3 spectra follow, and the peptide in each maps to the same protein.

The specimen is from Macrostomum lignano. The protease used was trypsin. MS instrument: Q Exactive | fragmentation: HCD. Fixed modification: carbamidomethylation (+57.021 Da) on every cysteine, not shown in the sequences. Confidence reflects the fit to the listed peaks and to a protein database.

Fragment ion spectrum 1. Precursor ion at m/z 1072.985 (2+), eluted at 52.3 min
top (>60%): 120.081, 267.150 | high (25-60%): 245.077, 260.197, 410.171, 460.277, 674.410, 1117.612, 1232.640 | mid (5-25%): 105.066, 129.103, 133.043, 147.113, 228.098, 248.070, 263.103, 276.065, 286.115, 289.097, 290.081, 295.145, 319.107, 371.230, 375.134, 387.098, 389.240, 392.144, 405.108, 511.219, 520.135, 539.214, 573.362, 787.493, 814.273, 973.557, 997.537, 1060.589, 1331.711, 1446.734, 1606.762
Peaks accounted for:
mz,ion
147.11,y1
260.20,y2
389.24,y3
460.28,y4
573.36,y5
674.41,y6
787.49,y7
973.56,y9
1060.59,y10
1117.61,y11
1232.64,y12
1331.71,y13
1446.73,y14
1606.76,y15
295.15,b2
410.17,b3
539.21,b4
814.27,b6
129.10,y1-H2O
371.23,y3-H2O
267.15,a2
511.22,a4
245.08,internal-DE
248.07,internal-CD-CO
263.10,internal-FD
276.07,internal-CD
290.08,internal-EC
375.13,internal-CDV
387.10,internal-DEC-H2O
392.14,internal-FDE
405.11,internal-DEC
520.14,internal-DECD
120.08,F immonium
133.04,C(cam) immonium
Best hit: FFDECDVDGSGEITLAELK
Confidence: 99%

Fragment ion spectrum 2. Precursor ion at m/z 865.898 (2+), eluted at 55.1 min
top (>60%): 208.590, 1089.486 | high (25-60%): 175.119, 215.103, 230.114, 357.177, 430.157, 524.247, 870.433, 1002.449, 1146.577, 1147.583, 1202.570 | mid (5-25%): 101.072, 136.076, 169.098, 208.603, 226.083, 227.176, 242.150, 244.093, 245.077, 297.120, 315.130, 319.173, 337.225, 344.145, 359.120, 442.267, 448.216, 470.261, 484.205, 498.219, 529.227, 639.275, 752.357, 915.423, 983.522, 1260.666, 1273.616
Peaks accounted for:
mz,ion
175.12,y1
524.25,y4
639.28,y5
752.36,y6
915.42,y7
1002.45,y8
1089.49,y9
1202.57,y10
1273.62,y11
215.10,b2
344.15,b3
529.23,b5
297.12,internal-ENA-H2O
315.13,internal-ENA
359.12,internal-DEN
430.16,internal-DENA
136.08,Y immonium
Best hit: VDENALSSYIDSFDR
Confidence: 99%
Probably co-isolated: LDQLIYIPLPDEGSR/2 at m/z 864.96, with y3 319.17, b3 357.18, y4 448.22, b4 470.26, y8 870.43, y9 983.52, y10 1146.58

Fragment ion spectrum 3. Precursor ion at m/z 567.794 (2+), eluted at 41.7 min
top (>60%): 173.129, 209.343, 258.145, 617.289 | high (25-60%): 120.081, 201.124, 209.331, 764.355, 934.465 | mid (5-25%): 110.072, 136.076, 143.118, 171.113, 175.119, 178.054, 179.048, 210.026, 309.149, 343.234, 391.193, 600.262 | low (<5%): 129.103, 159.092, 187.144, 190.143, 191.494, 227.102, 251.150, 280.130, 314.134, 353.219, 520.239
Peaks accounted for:
mz,ion
175.12,y1
391.19,y3
520.24,y4
617.29,y5
309.15,y5(2+)
764.36,y6
934.47,y8
201.12,b2
258.15,b3
600.26,y5-NH3
353.22,b4-H2O
173.13,a2
143.12,internal-LG-CO
171.11,internal-LG
227.10,internal-PE
314.13,internal-PES
120.08,F immonium
Best hit: SLGLFPESER
Confidence: 99%

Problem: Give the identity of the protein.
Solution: Uncharacterized protein (BOX15_Mlig025708g1, A0A267GP30).

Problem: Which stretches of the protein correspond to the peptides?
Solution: FFDECDVDGSGEITLAELK (10-28), VDENALSSYIDSFDR (36-50), SLGLFPESER (64-73).

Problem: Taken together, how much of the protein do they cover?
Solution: They cover 44 of 144 residues (31%).